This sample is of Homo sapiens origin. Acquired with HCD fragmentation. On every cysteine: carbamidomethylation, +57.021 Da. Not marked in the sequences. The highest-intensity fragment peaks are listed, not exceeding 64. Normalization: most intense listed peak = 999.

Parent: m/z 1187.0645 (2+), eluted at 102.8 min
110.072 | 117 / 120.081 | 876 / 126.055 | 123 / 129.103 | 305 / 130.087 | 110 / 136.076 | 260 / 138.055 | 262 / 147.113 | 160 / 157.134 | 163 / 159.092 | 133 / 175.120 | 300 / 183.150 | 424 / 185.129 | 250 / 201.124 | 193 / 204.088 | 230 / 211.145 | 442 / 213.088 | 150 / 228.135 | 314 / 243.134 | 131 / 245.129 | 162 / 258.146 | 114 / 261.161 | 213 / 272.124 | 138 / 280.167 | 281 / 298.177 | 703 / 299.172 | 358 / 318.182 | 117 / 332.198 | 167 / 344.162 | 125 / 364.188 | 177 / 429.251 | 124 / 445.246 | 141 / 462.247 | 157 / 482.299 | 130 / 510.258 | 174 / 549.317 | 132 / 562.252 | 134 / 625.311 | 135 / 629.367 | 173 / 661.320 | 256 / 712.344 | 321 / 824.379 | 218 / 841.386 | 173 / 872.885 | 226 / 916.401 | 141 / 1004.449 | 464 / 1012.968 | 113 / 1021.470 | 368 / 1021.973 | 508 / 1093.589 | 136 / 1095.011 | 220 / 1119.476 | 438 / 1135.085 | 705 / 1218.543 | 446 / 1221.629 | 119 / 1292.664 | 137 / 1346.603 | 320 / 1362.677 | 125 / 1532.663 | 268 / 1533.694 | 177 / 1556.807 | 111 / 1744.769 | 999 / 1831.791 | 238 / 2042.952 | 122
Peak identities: 120.081 imm(F), 136.076 imm(Y), 157.134 a2, 159.092 imm(W), 175.120 y1, 183.150 internal PL-CO, 185.129 b2, 201.124 internal LS, 211.145 internal PL, 213.088 internal PD, 228.135 internal QV, 245.129 internal FP, 280.167 internal PLS-H2O, 298.177 internal PLS, 332.198 b3, 429.251 b4, 445.246 internal FPLS, 462.247 y3, 510.258 internal PLSPD, 625.311 y4, 629.367 b6, 712.344 y5, 841.386 y6, 872.885 y13(2+), 916.401 y14(2+), 1004.449 y7, 1021.470 y16(2+), 1021.973 y16(2+) iso1, 1095.011 y17(2+), 1119.476 y8, 1218.543 y9, 1346.603 y10, 1744.769 y13, 1831.791 y14
Putative IDs: {"LAFPLSPDWQVDYESYTWR": 0.99}
Modified residues: none | Elemental formula: C113H153N25O32 | Mass error: +1.3 ppm | Bond coverage: 14 of 18 | Organism: Homo sapiens | Observed mass: 2372.114 Da | Stretches of unproven order: L1-A2, P7-W9, T17-W18